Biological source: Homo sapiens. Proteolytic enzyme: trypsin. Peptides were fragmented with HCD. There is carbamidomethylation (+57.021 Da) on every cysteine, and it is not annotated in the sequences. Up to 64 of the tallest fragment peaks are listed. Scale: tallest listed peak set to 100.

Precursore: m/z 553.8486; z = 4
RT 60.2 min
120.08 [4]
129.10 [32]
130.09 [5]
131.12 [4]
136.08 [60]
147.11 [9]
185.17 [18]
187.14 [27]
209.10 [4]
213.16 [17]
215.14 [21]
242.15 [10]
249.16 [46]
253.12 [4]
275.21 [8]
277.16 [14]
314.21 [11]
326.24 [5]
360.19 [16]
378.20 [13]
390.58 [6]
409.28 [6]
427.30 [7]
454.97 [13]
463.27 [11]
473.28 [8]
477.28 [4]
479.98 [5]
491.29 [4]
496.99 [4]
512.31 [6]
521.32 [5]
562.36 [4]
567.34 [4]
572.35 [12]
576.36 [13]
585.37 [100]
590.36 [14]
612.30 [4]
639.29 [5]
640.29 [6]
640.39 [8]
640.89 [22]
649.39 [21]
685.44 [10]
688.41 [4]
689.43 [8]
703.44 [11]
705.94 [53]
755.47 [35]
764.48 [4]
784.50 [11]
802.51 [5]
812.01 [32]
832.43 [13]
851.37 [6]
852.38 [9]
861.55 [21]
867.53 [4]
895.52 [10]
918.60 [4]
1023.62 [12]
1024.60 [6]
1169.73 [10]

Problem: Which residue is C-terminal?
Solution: Lysine, symbol K.

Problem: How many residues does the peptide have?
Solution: Number of residues: 19.

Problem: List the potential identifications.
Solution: LYTLVLVLQPQRVLLGMKK
P(correct): 0.99

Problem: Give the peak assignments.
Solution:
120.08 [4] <unknown>
129.10 [32] <y1-H2O>
130.09 [5] <y1-NH3>
131.12 [4] <unknown>
136.08 [60] <Imm-Y>
147.11 [9] <y1>
185.17 [18] <int. LV-CO>
187.14 [27] <int. TL-CO>
209.10 [4] <unknown>
213.16 [17] <int. LV>
215.14 [21] <int. TL>
242.15 [10] <int. LQ>
249.16 [46] <a2>
253.12 [4] <unknown>
275.21 [8] <y2>
277.16 [14] <b2>
314.21 [11] <int. TLV>
326.24 [5] <int. LVL>
360.19 [16] <b3-H2O>
378.20 [13] <b3>
390.58 [6] <y10 3+>
409.28 [6] <unknown>
427.30 [7] <unknown>
454.97 [13] <unknown>
463.27 [11] <y4>
473.28 [8] <b4-H2O>
477.28 [4] <int. YTLV>
479.98 [5] <unknown>
491.29 [4] <b4>
496.99 [4] <unknown>
512.31 [6] <unknown>
521.32 [5] <unknown>
562.36 [4] <a5>
567.34 [4] <unknown>
572.35 [12] <b5-H2O>
576.36 [13] <y5>
585.37 [100] <y10 2+>
590.36 [14] <b5>
612.30 [4] <unknown>
639.29 [5] <unknown>
640.29 [6] <unknown>
640.39 [8] <unknown>
640.89 [22] <y11-NH3 2+>
649.39 [21] <y11 2+>
685.44 [10] <b6-H2O>
688.41 [4] <unknown>
689.43 [8] <unknown>
703.44 [11] <b6>
705.94 [53] <y12 2+>
755.47 [35] <y13 2+>
764.48 [4] <unknown>
784.50 [11] <b7-H2O>
802.51 [5] <b7>
812.01 [32] <y14 2+>
832.43 [13] <unknown>
851.37 [6] <unknown>
852.38 [9] <unknown>
861.55 [21] <y15 2+>
867.53 [4] <unknown>
895.52 [10] <unknown>
918.60 [4] <unknown>
1023.62 [12] <unknown>
1024.60 [6] <unknown>
1169.73 [10] <y10>

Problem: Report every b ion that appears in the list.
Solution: b2, b3, b4, b5, b6 and b7.